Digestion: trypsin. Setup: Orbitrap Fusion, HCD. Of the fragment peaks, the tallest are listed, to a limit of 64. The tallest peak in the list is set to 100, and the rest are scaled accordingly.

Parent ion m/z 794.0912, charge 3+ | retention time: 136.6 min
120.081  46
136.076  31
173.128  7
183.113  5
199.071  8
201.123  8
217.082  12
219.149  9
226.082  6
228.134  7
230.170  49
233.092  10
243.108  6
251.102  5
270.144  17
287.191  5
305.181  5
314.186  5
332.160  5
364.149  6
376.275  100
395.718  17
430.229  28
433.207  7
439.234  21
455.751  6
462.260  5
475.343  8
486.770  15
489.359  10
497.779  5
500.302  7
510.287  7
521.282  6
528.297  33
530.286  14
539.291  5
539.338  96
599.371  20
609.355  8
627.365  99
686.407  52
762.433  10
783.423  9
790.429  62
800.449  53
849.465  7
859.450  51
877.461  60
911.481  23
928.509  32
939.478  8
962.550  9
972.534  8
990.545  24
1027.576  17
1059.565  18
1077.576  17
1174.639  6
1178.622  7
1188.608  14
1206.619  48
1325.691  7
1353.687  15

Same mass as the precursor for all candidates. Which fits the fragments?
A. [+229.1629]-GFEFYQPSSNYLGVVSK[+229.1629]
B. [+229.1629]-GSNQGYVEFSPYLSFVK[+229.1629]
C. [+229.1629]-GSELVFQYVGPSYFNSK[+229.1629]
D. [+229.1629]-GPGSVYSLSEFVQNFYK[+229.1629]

Answer D: [+229.1629]-GPGSVYSLSEFVQNFYK[+229.1629].

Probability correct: 0.99
Fragment matches: 120.081 F immonium | 136.076 Y immonium | 173.128 int SL-CO | 183.113 int SL-H2O | 199.071 int SE-H2O | 201.123 int SL | 217.082 int SE | 228.134 int VQ | 230.170 tag ion | 233.092 int YS-H2O | 243.108 int QN | 251.102 int YS | 287.191 b1 | 364.149 int SEF | 376.275 y1 | 500.302 a4 | 510.287 b4-H2O | 528.297 b4 | 539.338 y2 | 599.371 a5 | 609.355 b5-H2O | 627.365 b5 | 686.407 y3 | 762.433 a6 | 783.423 y4-NH3 | 790.429 b6 | 800.449 y4 | 849.465 a7 | 859.450 b7-H2O | 877.461 b7 | 911.481 y5-NH3 | 928.509 y5 | 962.550 a8 | 972.534 b8-H2O | 990.545 b8 | 1027.576 y6 | 1059.565 b9-H2O | 1077.576 b9 | 1174.639 y7 | 1178.622 a10 | 1188.608 b10-H2O | 1206.619 b10 | 1325.691 a11 | 1353.687 b11